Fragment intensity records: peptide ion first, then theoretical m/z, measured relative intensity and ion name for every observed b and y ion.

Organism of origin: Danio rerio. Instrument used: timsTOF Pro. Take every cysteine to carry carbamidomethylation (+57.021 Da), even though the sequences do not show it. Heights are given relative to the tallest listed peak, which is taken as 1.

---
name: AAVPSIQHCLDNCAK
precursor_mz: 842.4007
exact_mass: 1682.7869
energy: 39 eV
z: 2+
MZ: [242.15, 339.20, 378.18, 426.23, 492.22, 539.32, 607.25, 667.38, 720.33, 804.44, 880.37, 1017.42, 1192.58, 1345.60, 1442.65, 1466.65, 1537.69]
rel: [1.00, 0.27, 0.51, 0.36, 0.76, 0.79, 0.70, 0.64, 0.13, 0.76, 0.52, 0.84, 0.18, 0.27, 0.15, 0.13, 0.63]
label: ["b3", "b4", "y3", "b5", "y4", "b6", "y5", "b7", "y6", "b8", "y7", "y8", "b11", "y11", "y12", "b13", "b14"]

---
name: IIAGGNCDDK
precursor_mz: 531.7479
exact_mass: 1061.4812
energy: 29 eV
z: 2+
MZ: [227.18, 262.14, 298.21, 377.17, 537.20, 651.24, 708.26, 765.28, 801.36, 836.32, 949.40]
rel: [0.38, 1.00, 0.40, 0.23, 0.35, 0.20, 0.27, 0.21, 0.28, 0.73, 0.30]
label: ["b2", "y2", "b3", "y3", "y4", "y5", "y6", "y7", "b8", "y8", "y9"]

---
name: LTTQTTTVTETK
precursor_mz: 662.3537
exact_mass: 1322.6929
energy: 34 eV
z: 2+
MZ: [215.14, 248.16, 377.20, 444.25, 478.25, 545.29, 577.32, 678.37, 747.39, 779.41, 880.46, 1008.52, 1076.55, 1109.57, 1177.59, 1210.62]
rel: [0.19, 0.22, 0.28, 0.29, 1.00, 0.26, 0.19, 0.47, 0.26, 0.30, 0.80, 0.38, 0.05, 0.25, 0.15, 0.12]
label: ["b2", "y2", "y3", "b4", "y4", "b5", "y5", "y6", "b7", "y7", "y8", "y9", "b10", "y10", "b11", "y11"]

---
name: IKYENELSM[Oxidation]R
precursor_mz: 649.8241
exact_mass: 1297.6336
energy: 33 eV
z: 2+
MZ: [242.19, 405.25, 409.19, 522.27, 534.29, 648.34, 651.31, 765.36, 777.38, 894.40, 1057.46, 1124.53]
rel: [0.57, 0.23, 0.38, 0.83, 0.56, 0.26, 1.00, 0.38, 0.14, 0.65, 0.28, 0.22]
label: ["b2", "b3", "y3", "y4", "b4", "b5", "y5", "y6", "b6", "y7", "y8", "b9"]

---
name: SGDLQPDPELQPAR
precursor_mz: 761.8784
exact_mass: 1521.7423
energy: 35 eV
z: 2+
MZ: [260.09, 343.21, 373.17, 471.27, 501.23, 584.35, 598.28, 713.31, 713.39, 810.36, 810.45, 925.47, 1022.53, 1052.49, 1150.59, 1180.55]
rel: [0.96, 0.44, 0.85, 0.45, 1.00, 0.25, 0.40, 0.16, 0.29, 0.18, 0.62, 0.31, 0.99, 0.10, 0.31, 0.18]
label: ["b3", "y3", "b4", "y4", "b5", "y5", "b6", "b7", "y6", "b8", "y7", "y8", "y9", "b10", "y10", "b11"]

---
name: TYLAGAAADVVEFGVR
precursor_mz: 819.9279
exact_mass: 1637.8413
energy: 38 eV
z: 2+
MZ: [265.12, 274.19, 331.21, 378.20, 449.24, 478.28, 506.26, 577.30, 607.32, 648.34, 706.39, 719.37, 805.46, 834.40, 920.48, 933.47, 991.52, 1032.54, 1062.56, 1133.59, 1161.58, 1190.62, 1261.65, 1308.65, 1374.74, 1464.74]
rel: [0.82, 0.02, 0.19, 1.00, 0.24, 0.31, 0.09, 0.35, 0.28, 0.17, 0.40, 0.13, 0.23, 0.04, 0.37, 0.04, 0.62, 0.04, 0.92, 0.15, 0.02, 0.81, 0.49, 0.01, 0.04, 0.02]
label: ["b2", "y2", "y3", "b3", "b4", "y4", "b5", "b6", "y5", "b7", "y6", "b8", "y7", "b9", "y8", "b10", "y9", "b11", "y10", "y11", "b12", "y12", "y13", "b13", "y14", "b15"]